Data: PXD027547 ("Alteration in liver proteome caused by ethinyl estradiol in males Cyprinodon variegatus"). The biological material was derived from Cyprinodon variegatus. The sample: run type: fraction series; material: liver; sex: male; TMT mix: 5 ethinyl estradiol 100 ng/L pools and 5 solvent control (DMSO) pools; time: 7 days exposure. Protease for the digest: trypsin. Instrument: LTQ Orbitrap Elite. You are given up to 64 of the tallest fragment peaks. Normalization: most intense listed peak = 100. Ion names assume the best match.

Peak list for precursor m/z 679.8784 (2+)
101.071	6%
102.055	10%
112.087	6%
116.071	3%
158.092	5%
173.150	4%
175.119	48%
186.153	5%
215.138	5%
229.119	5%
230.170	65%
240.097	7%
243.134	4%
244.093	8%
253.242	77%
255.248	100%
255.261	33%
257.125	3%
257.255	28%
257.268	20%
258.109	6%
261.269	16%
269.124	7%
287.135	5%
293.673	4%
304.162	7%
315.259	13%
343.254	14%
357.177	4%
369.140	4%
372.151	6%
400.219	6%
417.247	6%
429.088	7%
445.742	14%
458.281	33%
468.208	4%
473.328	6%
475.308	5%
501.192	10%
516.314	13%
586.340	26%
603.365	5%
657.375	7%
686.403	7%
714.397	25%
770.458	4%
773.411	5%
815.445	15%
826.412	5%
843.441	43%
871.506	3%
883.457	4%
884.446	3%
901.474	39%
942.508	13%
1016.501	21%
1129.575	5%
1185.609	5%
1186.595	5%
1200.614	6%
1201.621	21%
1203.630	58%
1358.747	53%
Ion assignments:
  230.170 cleaved tag
  1358.747 precursor
  175.119 y1
  843.441 b5
  901.474 y7
  458.281 b2
  586.340 b3
  714.397 b4
  1016.501 y8
  815.445 a5
  343.254 b1
  516.314 y4
  942.508 b6
  315.259 a1
  501.192 internal DQQE
  102.055 imm E
  686.403 a4
  304.162 y2
  417.247 y3
  372.151 internal DQQ
  101.071 imm Q
  112.087 imm R-NH3
  400.219 y3-NH3
  158.092 y1-NH3
  287.135 y2-NH3
  773.411 y6
  826.412 b5-NH3
  883.457 y7-H2O
  357.177 internal QEV
  884.446 y7-NH3
Assignment: (+229.16)-IDQQEVLER
Assignment confidence: high, 99%
Modifications: a TMT 6/10/11-plex tag on the N-terminus
Mass error: +1.3 ppm
Explained intensity: 51%
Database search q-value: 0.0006
Residues whose order the peaks leave open: none